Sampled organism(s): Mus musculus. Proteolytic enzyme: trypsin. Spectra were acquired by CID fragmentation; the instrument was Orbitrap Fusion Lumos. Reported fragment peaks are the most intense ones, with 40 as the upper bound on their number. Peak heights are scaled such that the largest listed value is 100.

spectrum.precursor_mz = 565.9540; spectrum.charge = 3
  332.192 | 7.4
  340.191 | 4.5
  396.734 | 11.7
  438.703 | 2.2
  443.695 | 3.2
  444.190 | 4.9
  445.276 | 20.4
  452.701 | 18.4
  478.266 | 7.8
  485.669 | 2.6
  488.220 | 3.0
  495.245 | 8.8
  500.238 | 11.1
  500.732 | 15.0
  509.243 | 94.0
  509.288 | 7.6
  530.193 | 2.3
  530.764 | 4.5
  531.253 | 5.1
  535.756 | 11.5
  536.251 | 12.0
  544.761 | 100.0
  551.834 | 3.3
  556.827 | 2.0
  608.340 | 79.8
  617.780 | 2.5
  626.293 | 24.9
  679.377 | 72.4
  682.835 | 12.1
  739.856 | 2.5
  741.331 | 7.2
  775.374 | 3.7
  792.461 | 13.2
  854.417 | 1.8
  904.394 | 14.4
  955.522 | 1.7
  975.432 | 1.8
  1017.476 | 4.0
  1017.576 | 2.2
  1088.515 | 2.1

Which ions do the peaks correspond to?
y3 = 332.192; y4 = 445.276; y5 = 608.340; y6 = 679.377; y6^2 = 340.191; y7 = 792.461; y7^2 = 396.734; y8 = 955.522; y8^2 = 478.266; b7 = 741.331; b8 = 904.394; b8^2 = 452.701; b9 = 1017.476; b9^2 = 509.243; b10 = 1088.515; b10^2 = 544.761; b11^2 = 626.293; b12^2 = 682.835; b13^2 = 739.856; b14^2 = 775.374; b8-18^2 = 443.695; b8-17^2 = 444.190; b9-18^2 = 500.238; b9-17^2 = 500.732; b10-18^2 = 535.756; b10-17^2 = 536.251; b11-17^2 = 617.780

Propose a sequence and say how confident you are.
AYHNSPAYLAYINAK
Reliability: high, 99%

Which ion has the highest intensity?
The ion at m/z 544.761 is b10^2, corresponding to the first 10 residues (AYHNSPAYLA), charge 2+.